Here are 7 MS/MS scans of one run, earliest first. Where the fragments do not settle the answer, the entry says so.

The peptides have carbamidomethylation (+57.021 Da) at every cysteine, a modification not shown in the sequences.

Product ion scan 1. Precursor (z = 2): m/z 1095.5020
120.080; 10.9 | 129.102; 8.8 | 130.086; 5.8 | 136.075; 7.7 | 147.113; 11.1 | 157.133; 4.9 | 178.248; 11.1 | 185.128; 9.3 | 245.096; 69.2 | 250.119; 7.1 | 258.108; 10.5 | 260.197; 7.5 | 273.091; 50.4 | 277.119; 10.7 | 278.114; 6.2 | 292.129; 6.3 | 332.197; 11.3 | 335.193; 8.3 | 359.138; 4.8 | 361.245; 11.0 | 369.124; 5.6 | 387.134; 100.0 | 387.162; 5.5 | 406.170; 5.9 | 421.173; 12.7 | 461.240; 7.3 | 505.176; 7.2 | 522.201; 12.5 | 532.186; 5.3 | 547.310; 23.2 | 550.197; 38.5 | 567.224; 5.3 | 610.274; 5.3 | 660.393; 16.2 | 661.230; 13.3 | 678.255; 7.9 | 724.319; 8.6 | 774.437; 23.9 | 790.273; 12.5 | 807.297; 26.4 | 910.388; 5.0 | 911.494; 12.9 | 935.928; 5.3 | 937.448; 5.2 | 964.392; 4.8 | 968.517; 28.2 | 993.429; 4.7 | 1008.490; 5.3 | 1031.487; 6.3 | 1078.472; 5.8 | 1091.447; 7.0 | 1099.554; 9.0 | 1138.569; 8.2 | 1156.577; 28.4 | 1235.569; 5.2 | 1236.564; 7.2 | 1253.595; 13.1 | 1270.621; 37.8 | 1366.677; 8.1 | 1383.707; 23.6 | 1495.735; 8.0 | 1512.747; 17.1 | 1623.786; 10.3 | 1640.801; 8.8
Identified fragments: 147.113 y1 | 260.197 y2 | 361.245 y3 | 547.310 y5 | 660.393 y6 | 774.437 y7 | 911.494 y8 | 968.517 y9 | 1099.554 y10 | 1156.577 y11 | 1270.621 y12 | 1383.707 y13 | 1512.747 y14 | 1640.801 y15 | 273.091 b2 | 387.134 b3 | 550.197 b4 | 678.255 b5 | 807.297 b6 | 1091.447 b9 | 129.102 y1-H2O | 130.086 y1-NH3 | 1138.569 y11-H2O | 1253.595 y12-NH3 | 1366.677 y13-NH3 | 1495.735 y14-NH3 | 1623.786 y15-NH3 | 369.124 b3-H2O | 532.186 b4-H2O | 661.230 b5-NH3 | 790.273 b6-NH3 | 245.096 a2 | 359.138 a3 | 522.201 a4 | 250.119 internal-NY-CO | 258.108 internal-QE | 278.114 internal-NY | 292.129 internal-YQ | 406.170 internal-NYQ | 421.173 internal-YQE | 136.075 Y immonium
Peptide: [+26.0157]-DMNYQEINGMGHNLGETLK
Probability: 85%
Also possible: none

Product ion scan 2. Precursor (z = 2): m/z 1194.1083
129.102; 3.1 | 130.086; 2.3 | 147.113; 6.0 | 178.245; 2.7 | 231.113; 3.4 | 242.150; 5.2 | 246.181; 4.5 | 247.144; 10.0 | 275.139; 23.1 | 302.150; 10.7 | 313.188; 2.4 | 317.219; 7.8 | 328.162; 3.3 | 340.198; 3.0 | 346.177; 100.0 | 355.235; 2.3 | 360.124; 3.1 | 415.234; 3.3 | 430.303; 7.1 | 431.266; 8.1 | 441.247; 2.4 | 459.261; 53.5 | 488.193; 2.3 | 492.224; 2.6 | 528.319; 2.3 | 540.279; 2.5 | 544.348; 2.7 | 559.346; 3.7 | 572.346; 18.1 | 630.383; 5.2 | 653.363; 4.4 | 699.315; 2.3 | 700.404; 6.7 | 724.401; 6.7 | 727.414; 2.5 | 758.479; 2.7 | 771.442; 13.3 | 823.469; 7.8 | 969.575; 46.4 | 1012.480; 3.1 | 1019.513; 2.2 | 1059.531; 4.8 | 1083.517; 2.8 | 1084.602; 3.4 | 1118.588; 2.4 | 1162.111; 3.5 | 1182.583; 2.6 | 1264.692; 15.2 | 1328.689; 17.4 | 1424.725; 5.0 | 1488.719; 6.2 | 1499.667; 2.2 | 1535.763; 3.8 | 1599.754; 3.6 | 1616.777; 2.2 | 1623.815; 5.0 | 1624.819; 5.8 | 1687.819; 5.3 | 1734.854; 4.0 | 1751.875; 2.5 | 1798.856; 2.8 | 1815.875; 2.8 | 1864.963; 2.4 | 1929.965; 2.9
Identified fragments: 147.113 y1 | 246.181 y2 | 317.219 y3 | 430.303 y4 | 559.346 y5 | 630.383 y6 | 758.479 y7 | 969.575 y9 | 1084.602 y10 | 1328.689 y12 | 1488.719 y13 | 1616.777 y14 | 1687.819 y15 | 1815.875 y16 | 275.139 b2 | 346.177 b3 | 459.261 b4 | 572.346 b5 | 700.404 b6 | 771.442 b7 | 1059.531 b9 | 129.102 y1-H2O | 130.086 y1-NH3 | 1264.692 y12-CH4SO | 1424.725 y13-CH4SO | 1599.754 y14-NH3 | 1623.815 y15-CH4SO | 1751.875 y16-CH4SO | 1798.856 y16-NH3 | 1864.963 y17-CH4SO | 328.162 b3-H2O | 441.247 b4-H2O | 247.144 a2 | 431.266 a4 | 544.348 a5 | 1162.111 precursor-CH4SO²⁺ | 242.150 internal-IQ | 313.188 internal-IQA | 340.198 internal-PNK | 355.235 internal-IIQ | 360.124 internal-PM[+15.9949]D | 488.193 internal-QAQC | 540.279 internal-PNKAE | 653.363 internal-PNKAEI | 699.315 internal-PM[+15.9949]DPNK | 1624.819 y15-CH4SO M+1
Peptide: [+26.0157]-TFAIIQAQCPM[+15.9949]DPNKAEIAVK
Probability: 90%
Also possible: none

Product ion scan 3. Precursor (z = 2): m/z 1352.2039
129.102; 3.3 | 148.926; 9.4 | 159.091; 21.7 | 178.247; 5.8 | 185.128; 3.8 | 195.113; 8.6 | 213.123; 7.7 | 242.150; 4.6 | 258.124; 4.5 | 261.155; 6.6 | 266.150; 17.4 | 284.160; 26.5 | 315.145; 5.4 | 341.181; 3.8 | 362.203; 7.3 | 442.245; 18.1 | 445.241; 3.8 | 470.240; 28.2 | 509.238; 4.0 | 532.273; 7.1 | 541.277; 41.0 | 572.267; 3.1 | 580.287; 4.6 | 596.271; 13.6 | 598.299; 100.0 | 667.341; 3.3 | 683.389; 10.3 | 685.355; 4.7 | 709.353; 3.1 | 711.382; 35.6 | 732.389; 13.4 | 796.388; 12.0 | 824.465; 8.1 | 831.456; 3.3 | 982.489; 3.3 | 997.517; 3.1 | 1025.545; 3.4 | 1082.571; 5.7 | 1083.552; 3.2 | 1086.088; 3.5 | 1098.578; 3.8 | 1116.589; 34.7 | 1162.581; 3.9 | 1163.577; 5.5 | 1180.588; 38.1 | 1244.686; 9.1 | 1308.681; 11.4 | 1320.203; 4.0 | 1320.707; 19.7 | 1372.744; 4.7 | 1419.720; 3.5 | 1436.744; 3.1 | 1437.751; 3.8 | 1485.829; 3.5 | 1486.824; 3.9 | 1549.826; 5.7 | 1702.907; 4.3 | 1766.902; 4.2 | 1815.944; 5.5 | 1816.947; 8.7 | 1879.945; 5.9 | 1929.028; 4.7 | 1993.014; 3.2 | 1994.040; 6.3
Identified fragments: 261.155 y2 | 362.203 y3 | 509.238 y4 | 596.271 y5 | 709.353 y6 | 796.388 y7 | 982.489 y9 | 1180.588 y11 | 1308.681 y12 | 1436.744 y13 | 1549.826 y14 | 1879.945 y17 | 1993.014 y18 | 213.123 b2 | 284.160 b3 | 470.240 b4 | 541.277 b5 | 598.299 b6 | 711.382 b7 | 824.465 b8 | 1025.545 b10 | 129.102 y1-H2O | 445.241 y4-CH4SO | 532.273 y5-CH4SO | 732.389 y7-CH4SO | 831.456 y8-CH4SO | 1116.589 y11-CH4SO | 1162.581 y11-H2O | 1244.686 y12-CH4SO | 1372.744 y13-CH4SO | 1419.720 y13-NH3 | 1485.829 y14-CH4SO | 1815.944 y17-CH4SO | 1929.028 y18-CH4SO | 195.113 b2-H2O | 266.150 b3-H2O | 580.287 b6-H2O | 185.128 a2 | 442.245 a4 | 683.389 a7 | 1320.203 precursor-CH4SO²⁺ | 242.150 internal-LQ | 258.124 internal-AW | 315.145 internal-WAG | 159.091 W immonium | 1163.577 y11-H2O M+1 | 1437.751 y13 M+1 | 1486.824 y14-CH4SO M+1 | 1816.947 y17-CH4SO M+1
Peptide: [+26.0157]-VSAWAGIINSELQKPTSVSLSM[+15.9949]TNK
Probability: 90%
Also possible: none

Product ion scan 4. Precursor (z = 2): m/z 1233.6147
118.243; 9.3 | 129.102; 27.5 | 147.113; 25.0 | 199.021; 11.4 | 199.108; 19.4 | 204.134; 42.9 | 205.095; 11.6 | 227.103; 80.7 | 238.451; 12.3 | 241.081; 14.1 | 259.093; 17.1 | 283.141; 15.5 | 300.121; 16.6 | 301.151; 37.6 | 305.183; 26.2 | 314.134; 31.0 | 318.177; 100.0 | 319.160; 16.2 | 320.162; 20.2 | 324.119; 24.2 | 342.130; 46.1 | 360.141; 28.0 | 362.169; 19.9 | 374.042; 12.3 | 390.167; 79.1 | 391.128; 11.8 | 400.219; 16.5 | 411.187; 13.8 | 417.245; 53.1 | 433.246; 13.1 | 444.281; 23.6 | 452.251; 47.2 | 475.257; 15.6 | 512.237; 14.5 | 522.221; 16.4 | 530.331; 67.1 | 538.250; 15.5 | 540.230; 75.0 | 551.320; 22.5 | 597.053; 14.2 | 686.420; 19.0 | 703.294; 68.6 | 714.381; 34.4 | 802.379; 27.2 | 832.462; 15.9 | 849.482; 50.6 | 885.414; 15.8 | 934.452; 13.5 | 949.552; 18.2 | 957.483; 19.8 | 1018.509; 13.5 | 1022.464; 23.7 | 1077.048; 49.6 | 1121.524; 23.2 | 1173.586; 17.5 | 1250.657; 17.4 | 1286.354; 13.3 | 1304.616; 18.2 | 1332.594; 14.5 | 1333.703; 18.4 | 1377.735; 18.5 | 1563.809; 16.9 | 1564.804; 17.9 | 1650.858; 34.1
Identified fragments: 147.113 y1 | 204.134 y2 | 318.177 y3 | 417.245 y4 | 530.331 y5 | 686.420 y7 | 849.482 y8 | 1563.809 y14 | 1650.858 y15 | 1077.048 y19²⁺ | 199.108 b2 | 314.134 b3 | 411.187 b4 | 540.230 b5 | 703.294 b6 | 1332.594 b12 | 129.102 y1-H2O | 301.151 y3-NH3 | 400.219 y4-NH3 | 832.462 y8-NH3 | 522.221 b5-H2O | 512.237 a5 | 227.103 internal-PE | 320.162 internal-VYG | 324.119 internal-DPE-H2O | 342.130 internal-DPE | 390.167 internal-PEY | 433.246 internal-YGVL | 1564.804 y14 M+1
Peptide: [+42.0106]-VGDPEYISGEKDWVYGVLVNGK
Probability: 85%
Also possible: none

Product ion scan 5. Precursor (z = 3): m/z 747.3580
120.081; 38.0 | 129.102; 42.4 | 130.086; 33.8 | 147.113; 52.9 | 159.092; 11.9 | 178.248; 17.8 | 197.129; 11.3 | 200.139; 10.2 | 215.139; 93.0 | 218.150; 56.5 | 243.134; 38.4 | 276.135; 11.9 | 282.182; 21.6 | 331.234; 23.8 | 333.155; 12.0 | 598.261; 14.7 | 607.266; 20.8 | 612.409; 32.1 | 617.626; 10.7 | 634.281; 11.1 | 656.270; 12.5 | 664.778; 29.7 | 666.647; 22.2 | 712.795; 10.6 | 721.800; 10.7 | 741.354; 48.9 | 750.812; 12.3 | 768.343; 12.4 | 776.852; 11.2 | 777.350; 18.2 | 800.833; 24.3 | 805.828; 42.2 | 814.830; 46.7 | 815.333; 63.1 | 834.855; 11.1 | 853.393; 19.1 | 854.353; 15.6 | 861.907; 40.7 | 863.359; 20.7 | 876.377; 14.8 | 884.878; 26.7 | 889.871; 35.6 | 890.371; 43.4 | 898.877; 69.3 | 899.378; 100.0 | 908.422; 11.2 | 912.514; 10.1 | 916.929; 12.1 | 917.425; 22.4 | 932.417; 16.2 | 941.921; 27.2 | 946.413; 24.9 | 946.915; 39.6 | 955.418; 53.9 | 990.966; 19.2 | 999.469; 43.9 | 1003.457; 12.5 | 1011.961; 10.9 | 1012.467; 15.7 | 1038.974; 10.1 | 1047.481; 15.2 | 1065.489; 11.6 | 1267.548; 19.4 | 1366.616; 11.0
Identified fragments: 147.113 y1 | 218.150 y2 | 331.234 y3 | 612.409 y6 | 912.514 y9 | 1065.489 y10 | 1267.548 y12 | 634.281 y12²⁺ | 1366.616 y13 | 776.852 y14²⁺ | 861.907 y16²⁺ | 617.626 y17³⁺ | 999.469 y18²⁺ | 666.647 y18³⁺ | 243.134 b2 | 129.102 y1-H2O | 130.086 y1-NH3 | 200.139 y2-H2O | 1047.481 y10-H2O | 768.343 y14-NH3²⁺ | 853.393 y16-NH3²⁺ | 916.929 y17-H2O²⁺ | 917.425 y17-NH3²⁺ | 990.966 y18-NH3²⁺ | 215.139 a2 | 741.354 precursor-H2O³⁺ | 276.135 internal-FQ | 282.182 internal-PAL | 333.155 internal-FQG | 120.081 F immonium | 159.092 W immonium | 777.350 y14²⁺ M+1
Peptide: ELFQGLWVSDDNGEPALLAK, carrying a potassium ion in place of a proton (+37.956 Da) at an undetermined site
Probability: 90%
Also possible: none

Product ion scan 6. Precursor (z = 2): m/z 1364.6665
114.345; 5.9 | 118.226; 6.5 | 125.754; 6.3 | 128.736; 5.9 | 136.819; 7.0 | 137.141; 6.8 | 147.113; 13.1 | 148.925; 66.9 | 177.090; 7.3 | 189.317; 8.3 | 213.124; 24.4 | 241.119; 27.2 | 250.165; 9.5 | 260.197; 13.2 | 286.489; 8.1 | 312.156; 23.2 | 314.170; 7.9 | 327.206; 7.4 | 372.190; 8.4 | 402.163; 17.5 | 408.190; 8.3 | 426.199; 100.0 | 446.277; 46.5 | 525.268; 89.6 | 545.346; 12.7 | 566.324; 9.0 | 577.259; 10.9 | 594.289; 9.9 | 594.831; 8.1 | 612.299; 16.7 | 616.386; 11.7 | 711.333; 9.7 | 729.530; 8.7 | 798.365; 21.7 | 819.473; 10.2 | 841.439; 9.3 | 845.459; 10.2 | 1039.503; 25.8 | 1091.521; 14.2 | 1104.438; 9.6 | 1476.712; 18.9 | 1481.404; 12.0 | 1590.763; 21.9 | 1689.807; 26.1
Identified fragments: 147.113 y1 | 260.197 y2 | 446.277 y3 | 545.346 y4 | 616.386 y5 | 845.459 y7 | 1091.521 y9 | 1476.712 y13 | 1590.763 y14 | 241.119 b2 | 312.156 b3 | 426.199 b4 | 525.268 b5 | 612.299 b6 | 798.365 b8 | 1039.503 b10 | 408.190 b4-H2O | 594.289 b6-H2O | 213.124 a2 | 327.206 internal-IVN | 372.190 internal-ANVS | 402.163 internal-SGEQ
Peptide: [+26.0157]-DVANVSGEQIVNIGSQDMNDAVWLK
Probability: 90%
Also possible: none

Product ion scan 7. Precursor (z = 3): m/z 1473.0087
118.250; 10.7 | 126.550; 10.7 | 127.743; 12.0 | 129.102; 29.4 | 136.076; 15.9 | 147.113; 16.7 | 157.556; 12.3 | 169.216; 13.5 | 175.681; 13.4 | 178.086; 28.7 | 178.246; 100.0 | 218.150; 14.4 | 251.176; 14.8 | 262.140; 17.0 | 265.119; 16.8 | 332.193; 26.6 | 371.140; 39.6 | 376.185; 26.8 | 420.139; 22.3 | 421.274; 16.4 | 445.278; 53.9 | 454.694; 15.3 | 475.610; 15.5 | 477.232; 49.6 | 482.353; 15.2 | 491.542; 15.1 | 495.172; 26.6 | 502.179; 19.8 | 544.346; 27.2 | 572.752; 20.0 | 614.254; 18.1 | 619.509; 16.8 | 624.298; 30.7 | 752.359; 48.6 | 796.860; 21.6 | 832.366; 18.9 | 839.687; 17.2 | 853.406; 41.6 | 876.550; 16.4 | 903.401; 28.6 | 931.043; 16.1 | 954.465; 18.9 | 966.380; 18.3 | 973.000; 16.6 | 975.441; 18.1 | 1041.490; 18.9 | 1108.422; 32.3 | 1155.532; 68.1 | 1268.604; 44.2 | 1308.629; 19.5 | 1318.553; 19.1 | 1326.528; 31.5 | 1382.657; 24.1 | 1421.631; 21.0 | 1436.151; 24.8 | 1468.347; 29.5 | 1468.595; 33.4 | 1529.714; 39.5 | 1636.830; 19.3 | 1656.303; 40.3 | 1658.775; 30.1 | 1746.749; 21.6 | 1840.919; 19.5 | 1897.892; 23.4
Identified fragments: 147.113 y1 | 262.140 y2 | 376.185 y3 | 477.232 y4 | 624.298 y5 | 752.359 y7 | 853.406 y8 | 954.465 y9 | 1041.490 y10 | 1155.532 y11 | 1268.604 y12 | 1382.657 y13 | 1529.714 y14 | 1658.775 y15 | 495.172 b4 | 1108.422 b9 | 1326.528 b11 | 1468.595 b13 | 966.380 b17²⁺ | 129.102 y1-H2O | 1436.151 b26-NH3²⁺ | 178.086 a1 | 265.119 a2 | 614.254 internal-PSEYH | 136.076 Y immonium
Peptide: [+42.0106]-YSSDPSEYHAFAAAYNDATTIAEKLEFNINSTTGAFTNDK
Probability: 35%
Also possible: none

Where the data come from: The sample originates from Prevotella intermedia ATCC 25611 = DSM 20706. Conditions of this sample: strain: ATCC 25611. For digestion, trypsin was used. Measurements were performed with Orbitrap Fusion Lumos as the instrument.